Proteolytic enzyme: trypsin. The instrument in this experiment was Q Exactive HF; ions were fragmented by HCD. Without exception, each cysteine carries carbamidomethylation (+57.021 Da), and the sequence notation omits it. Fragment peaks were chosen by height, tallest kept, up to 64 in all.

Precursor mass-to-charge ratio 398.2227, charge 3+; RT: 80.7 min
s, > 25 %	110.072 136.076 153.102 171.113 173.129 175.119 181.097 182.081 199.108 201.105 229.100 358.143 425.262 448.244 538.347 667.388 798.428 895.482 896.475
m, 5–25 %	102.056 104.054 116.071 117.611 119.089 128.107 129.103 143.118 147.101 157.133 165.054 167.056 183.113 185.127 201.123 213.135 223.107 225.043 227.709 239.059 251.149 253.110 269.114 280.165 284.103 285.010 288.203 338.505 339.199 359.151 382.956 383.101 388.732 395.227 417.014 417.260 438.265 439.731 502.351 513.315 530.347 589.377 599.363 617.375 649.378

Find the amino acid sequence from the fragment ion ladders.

The precursor at m/z 398.2227, charge 3+, has a neutral mass of 1191.646 Da.

From a start of water plus a proton (19.018), the y ions read from the C-terminal end:
y1 175.119: +156.101 = R
y2 288.203: +113.084 = L/I
y3 425.262: +137.059 = H
y4 538.347: +113.085 = L/I
y5 667.388: +129.041 = E
y6 798.428: +131.040 = M
y7 895.482: +97.054 = P
The gap from the last y ion to the whole peptide (MH+) is 297.17, which corresponds to a gap of unknown composition

b ions read from the N-terminal end; the starting point is a proton (1.007):
b2 199.108: +198.101 = a gap consistent with P + T
b4 395.227: +196.119 = a gap consistent with P + V

Between the cleavages of b 199.108 and y 895.482, by the precursor mass: 99.07 = V

The steps fix <gap 198.101>VPMELHLR, where a mass stands for residues that they leave open. L is written for L/I.

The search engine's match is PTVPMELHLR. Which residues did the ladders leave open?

Gap 198.101 -> PT (198.100)
The peptide's calculated mass is 1191.643 Da.

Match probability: 99%
Annotation:
- y1, 175.119
- y2, 288.203
- y3, 425.262
- y3++, 213.135
- y4, 538.347
- y5, 667.388
- y6, 798.428
- y7, 895.482
- y7++, 448.244
- b2, 199.108
- b4, 395.227
- y5-H2O, 649.378
- y7-NH3++, 439.731
- b2-H2O, 181.097
- b3-H2O, 280.165
- a2, 171.113
- int TV-CO, 173.129
- int TV-H2O, 183.113
- int PM-CO, 201.105
- int TV, 201.123
- int PM, 229.100
- int LH, 251.149
- int PME, 358.143
- E immonium, 102.056
- M immonium, 104.054
- H immonium, 110.072